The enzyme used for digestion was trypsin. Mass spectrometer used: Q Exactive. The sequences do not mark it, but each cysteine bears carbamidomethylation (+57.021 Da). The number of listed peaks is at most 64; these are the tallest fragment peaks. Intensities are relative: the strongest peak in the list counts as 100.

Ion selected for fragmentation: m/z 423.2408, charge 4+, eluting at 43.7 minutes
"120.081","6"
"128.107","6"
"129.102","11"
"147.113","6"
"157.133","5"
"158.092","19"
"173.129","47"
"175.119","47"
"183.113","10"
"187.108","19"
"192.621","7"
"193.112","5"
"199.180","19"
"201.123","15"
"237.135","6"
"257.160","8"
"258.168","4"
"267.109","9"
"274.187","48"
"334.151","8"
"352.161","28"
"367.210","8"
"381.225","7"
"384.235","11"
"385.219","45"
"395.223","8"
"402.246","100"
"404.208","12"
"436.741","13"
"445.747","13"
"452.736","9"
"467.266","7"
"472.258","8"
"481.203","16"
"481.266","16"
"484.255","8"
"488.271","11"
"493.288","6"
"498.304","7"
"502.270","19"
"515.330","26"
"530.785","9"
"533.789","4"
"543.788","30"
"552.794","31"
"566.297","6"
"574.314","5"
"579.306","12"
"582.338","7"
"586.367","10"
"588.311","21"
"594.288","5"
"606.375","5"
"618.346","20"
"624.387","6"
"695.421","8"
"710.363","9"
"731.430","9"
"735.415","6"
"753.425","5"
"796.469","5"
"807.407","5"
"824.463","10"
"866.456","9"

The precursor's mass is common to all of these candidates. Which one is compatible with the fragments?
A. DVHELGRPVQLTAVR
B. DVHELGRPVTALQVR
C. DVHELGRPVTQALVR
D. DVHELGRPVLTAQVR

Candidate B: DVHELGRPVTALQVR. Matched ions (b and y): 10 for A, 15 for B, 11 for C and 10 for D.

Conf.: 99%
What each peak is:
y1: 175.119
y2: 274.187
y3: 402.246
y4: 515.330
y4++: 258.168
y5: 586.367
b3: 352.161
b4: 481.203
b5: 594.288
b7: 807.407
b7++: 404.208
b8++: 452.736
b9++: 502.270
b10++: 552.794
b11++: 588.311
y1-NH3: 158.092
y2-NH3: 257.160
y3-H2O: 384.235
y3-NH3: 385.219
y3-NH3++: 193.112
y4-NH3: 498.304
b3-H2O: 334.151
b10-H2O++: 543.788
b11-H2O++: 579.306
a2: 187.108
a5: 566.297
internal VT-CO: 173.129
internal VT-H2O: 183.113
internal VT: 201.123
internal VH: 237.135
internal HE: 267.109